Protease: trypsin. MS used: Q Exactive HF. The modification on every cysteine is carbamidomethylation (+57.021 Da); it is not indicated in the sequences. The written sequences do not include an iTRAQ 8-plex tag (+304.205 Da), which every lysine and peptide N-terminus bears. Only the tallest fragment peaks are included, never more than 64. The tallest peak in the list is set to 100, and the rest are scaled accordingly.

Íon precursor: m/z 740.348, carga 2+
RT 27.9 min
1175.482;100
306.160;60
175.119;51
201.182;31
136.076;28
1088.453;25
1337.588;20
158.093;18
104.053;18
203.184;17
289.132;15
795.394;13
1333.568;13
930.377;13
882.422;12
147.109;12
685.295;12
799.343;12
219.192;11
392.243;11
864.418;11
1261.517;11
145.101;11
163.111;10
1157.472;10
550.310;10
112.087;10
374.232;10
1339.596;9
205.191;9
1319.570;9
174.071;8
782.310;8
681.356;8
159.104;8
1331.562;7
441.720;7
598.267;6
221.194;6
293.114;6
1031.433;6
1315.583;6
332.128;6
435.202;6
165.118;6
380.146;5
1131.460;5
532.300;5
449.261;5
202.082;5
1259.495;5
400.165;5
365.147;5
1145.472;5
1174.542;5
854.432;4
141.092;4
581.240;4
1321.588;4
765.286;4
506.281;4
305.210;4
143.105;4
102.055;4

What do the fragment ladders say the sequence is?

The precursor at m/z 740.348, charge 2+, has a neutral mass of 1478.681 Da.

y ions, from the C-terminus, starting at water plus a proton (19.018):
y1 175.119: +156.101 = R
y2 306.160: +131.041 = M
y3 435.202: +129.042 = E
y4 598.267: +163.065 = Y
y5 685.295: +87.028 = S
y6 799.343: +114.048 = N
y7 930.377: +131.034 = M
y8 1031.433: +101.056 = T
y9 1088.453: +57.020 = G
MH+ minus the last y ion: 391.24 = S with the terminal +304.21

Take a proton (1.007) as the start and read the b series from the N-terminus:
b1 392.243: +391.236 = S with the terminal +304.21
b2 449.261: +57.018 = G
b3 550.310: +101.049 = T
b4 681.356: +131.046 = M
b5 795.394: +114.038 = N
b6 882.422: +87.028 = S
b8 1174.542: +292.120 = possibly E + Y
From the last b ion to the whole peptide (MH+, less water): 287.14 = possibly M + R, or T + W

Calculated mass 1478.680 Da; matched peptide SGTMNSYEMR.

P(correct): 99%
Fragment matches: 175.119 y1+, 306.160 y2+, 435.202 y3+, 598.267 y4+, 685.295 y5+, 799.343 y6+, 930.377 y7+, 1031.433 y8+, 1088.453 y9+, 392.243 b1+, 449.261 b2+, 550.310 b3+, 681.356 b4+, 795.394 b5+, 882.422 b6+, 1174.542 b8+, 158.093 y1-NH3+, 289.132 y2-NH3+, 581.240 y4-NH3+, 782.310 y6-NH3+, 532.300 b3-H2O+, 864.418 b6-H2O+, 854.432 a6+, 202.082 int NS, 293.114 int YE, 365.147 int NSY, 380.146 int SYE, 102.055 Imm-E, 104.053 Imm-M, 112.087 Imm-R-NH3, 136.076 Imm-Y